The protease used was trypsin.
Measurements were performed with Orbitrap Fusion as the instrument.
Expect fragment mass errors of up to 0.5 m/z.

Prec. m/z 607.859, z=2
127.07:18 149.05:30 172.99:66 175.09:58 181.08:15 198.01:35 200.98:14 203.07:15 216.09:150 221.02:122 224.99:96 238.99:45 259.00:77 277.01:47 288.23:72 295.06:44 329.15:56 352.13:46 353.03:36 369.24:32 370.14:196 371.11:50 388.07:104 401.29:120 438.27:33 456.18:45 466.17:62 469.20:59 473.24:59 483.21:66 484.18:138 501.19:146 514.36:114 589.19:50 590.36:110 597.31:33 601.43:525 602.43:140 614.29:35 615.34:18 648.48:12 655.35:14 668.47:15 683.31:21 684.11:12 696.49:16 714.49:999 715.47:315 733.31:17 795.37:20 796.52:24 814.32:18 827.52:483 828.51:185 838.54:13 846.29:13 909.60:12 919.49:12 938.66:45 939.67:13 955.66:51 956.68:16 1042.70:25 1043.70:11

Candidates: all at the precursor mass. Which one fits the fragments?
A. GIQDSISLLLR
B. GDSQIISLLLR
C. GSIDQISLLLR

Answer: B
Looking at matched b and y ions, we get 9 for A, 14 for B and 9 for C.

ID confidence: 99%
Ion assignments: 714.49 y6+; 601.43 y5+; 827.52 y7+; 715.47 y6+ isotope; 370.14 b4-H2O+; 828.51 y7+ isotope; 501.19 b5+; 602.43 y5+ isotope; 484.18 b5-NH3+; 401.29 y3+; 514.36 y4+; 388.07 b4+; 288.23 y2+; 172.99 b2+; 483.21 b5-H2O+; 473.24 a5+; 175.09 y1+; 955.66 y8+; 938.66 y8-NH3+; 614.29 b6+; 597.31 b6-NH3+; 1042.70 y9+; 796.52 b8-H2O+; 683.31 b7-H2O+; 615.34 b6+ isotope; 956.68 y8+ isotope; 939.67 y8-NH3+ isotope; 1043.70 y9+ isotope